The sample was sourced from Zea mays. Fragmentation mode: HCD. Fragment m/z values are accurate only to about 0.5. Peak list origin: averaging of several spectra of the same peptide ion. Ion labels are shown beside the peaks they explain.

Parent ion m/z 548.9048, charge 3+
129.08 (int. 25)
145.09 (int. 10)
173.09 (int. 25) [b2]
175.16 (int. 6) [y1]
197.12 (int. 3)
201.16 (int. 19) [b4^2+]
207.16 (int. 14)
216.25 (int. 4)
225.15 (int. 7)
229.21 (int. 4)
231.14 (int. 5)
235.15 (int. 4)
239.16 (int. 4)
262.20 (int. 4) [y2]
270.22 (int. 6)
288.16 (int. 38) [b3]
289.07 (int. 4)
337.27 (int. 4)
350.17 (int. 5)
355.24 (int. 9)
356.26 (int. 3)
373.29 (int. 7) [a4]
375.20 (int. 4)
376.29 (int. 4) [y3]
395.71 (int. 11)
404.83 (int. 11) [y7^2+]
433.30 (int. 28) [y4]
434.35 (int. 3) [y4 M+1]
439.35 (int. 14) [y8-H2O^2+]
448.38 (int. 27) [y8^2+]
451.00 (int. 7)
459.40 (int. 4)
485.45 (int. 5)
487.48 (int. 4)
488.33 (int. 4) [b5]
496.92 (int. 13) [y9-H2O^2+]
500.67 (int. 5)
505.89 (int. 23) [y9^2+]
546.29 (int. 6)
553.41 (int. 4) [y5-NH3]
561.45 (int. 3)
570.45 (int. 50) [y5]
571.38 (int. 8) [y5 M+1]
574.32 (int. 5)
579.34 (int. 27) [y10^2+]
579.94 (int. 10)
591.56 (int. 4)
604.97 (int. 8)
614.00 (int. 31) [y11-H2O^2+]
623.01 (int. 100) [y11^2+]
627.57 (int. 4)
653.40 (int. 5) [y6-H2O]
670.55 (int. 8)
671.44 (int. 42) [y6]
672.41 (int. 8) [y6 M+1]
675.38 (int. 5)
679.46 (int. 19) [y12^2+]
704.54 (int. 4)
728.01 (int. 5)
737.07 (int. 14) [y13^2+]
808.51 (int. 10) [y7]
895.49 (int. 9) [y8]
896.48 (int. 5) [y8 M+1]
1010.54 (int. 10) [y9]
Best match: GDDLSFDSHTHGNSR (high, 99%)
PTMs: none; Chemical formula: C66H97N23O27; Monoisotopic mass: 1643.6924 Da; Bonds covered: 13 of 14; Residues whose order the peaks leave open: G1-D2